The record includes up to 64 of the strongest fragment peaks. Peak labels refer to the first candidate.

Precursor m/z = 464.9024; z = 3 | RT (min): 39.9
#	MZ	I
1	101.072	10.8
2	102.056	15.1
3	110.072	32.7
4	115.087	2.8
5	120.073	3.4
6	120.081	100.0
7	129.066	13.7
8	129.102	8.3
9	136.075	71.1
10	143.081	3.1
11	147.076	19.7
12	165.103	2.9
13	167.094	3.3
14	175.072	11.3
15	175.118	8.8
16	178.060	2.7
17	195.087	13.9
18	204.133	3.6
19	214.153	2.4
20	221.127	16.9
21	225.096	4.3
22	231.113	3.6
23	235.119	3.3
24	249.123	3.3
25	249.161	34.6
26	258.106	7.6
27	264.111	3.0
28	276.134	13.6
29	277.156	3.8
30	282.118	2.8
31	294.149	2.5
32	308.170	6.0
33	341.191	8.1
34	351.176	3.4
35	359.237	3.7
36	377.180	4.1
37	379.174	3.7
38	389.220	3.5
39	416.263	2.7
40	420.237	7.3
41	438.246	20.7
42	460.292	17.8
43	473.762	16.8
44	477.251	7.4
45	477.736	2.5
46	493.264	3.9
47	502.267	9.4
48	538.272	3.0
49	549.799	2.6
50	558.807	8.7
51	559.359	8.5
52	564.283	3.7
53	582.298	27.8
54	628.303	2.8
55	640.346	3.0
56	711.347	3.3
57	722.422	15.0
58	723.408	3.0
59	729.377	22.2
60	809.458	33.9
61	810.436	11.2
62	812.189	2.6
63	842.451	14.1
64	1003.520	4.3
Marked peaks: imm. Q at 101.072, imm. H at 110.072, imm. F at 120.081, y1-H2O at 129.102, a2 at 147.076, b2 at 175.072, y2 at 204.133, b3-H2O at 258.106, y3 at 341.191, int. TFQ at 377.180, int. GSPH at 379.174, int. FQL at 389.220, y4-H2O at 420.237, y4 at 438.246, y9-NH3++ at 477.251, y6-H2O at 564.283, y6 at 582.298, y7-H2O at 711.347, y7 at 729.377, y8 at 842.451
Best hit: SSTFQLFGSPHGK 0.99
PTMs: none
Formula: C63H93N17O19
Calculated mass: 1391.6834 Da
Explained intensity: 44%
Bond coverage: 7 of 12
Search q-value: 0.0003
Precursor neutral mass: 1391.685 Da

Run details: The sample material stems from Rattus norvegicus. Experimental condition: treatment: vehicle (DMSO); dose: 0 µM (1% DMSO); time: 24 h. Proteins were proteolysed with trypsin. Which instrument? Q Exactive.